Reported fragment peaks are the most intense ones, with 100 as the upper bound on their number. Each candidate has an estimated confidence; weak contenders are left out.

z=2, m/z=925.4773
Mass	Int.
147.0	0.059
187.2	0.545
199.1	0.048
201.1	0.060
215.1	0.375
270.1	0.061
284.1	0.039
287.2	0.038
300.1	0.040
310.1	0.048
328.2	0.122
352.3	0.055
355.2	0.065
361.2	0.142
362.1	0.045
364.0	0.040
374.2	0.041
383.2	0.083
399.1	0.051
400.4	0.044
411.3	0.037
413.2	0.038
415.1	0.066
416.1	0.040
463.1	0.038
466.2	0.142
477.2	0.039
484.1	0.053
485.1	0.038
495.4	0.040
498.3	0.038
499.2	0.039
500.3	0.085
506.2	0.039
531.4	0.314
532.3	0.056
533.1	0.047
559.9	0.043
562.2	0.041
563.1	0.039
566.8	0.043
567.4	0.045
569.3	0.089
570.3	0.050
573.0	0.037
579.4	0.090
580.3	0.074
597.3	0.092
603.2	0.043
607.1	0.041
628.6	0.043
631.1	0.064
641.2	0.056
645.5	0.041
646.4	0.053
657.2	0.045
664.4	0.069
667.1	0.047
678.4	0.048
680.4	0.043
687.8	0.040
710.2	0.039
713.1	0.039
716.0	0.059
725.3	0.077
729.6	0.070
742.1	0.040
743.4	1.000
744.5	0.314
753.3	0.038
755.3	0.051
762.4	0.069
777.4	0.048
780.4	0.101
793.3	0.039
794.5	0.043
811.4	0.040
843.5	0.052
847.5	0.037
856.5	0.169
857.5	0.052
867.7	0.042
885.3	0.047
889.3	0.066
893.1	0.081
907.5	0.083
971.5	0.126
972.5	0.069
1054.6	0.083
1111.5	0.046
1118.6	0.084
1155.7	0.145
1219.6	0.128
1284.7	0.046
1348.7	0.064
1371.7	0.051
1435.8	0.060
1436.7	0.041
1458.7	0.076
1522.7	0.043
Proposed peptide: TILSSETM[Oxidation]DIPDGITIK
Confidence: 99%
Elemental formula: C79H136N18O30S; Monoisotopic mass: 1848.9390 Da; Precursor error: +0.5 ppm; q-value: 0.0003; Order not fixed by the main ion series: T1-I2, G13-I14, T15-K17
Interpreted peaks: 187.2 (a(2)), 215.1 (b(2)), 310.1 (b(3)-H2O), 328.2 (b(3)), 361.2 (y(3)), 362.1 (y(3) M+1), 415.1 (b(4)), 531.4 (y(5)), 532.3 (y(5) M+1), 603.2 (a(6)), 646.4 (y(6)), 743.4 (y(7)), 744.5 (y(7) M+1), 856.5 (y(8)), 857.5 (y(8) M+1), 971.5 (y(9)), 972.5 (y(9) M+1), 1118.6 (y(10)), 1219.6 (y(11)), 1348.7 (y(12)), 1522.7 (y(14))

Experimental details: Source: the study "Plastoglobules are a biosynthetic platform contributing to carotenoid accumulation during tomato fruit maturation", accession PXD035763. organism=Solanum lycopersicum. Plastoglobules were isolated from chloroplasts of mature green tomato fruit and chromoplasts of ripe red fruit. Their proteomes were compared to test whether chromoplast plastoglobules act as a carotenoid biosynthesis platform. Two independent biological replicates were analysed per plastid type. Plastoglobules isolated by sucrose gradient flotation, acetone precipitated, miST digestion with LysC/trypsin, SCX cleanup, nanoLC-MS/MS on Orbitrap Exploris 480. Recorded for this sample: strain: Micro-Tom; material: fruit plastoglobules. Enzyme used for proteolysis: trypsin. What were the spectra measured on? Orbitrap Exploris 480. Fragment masses are of low resolution, good to about 0.5 m/z.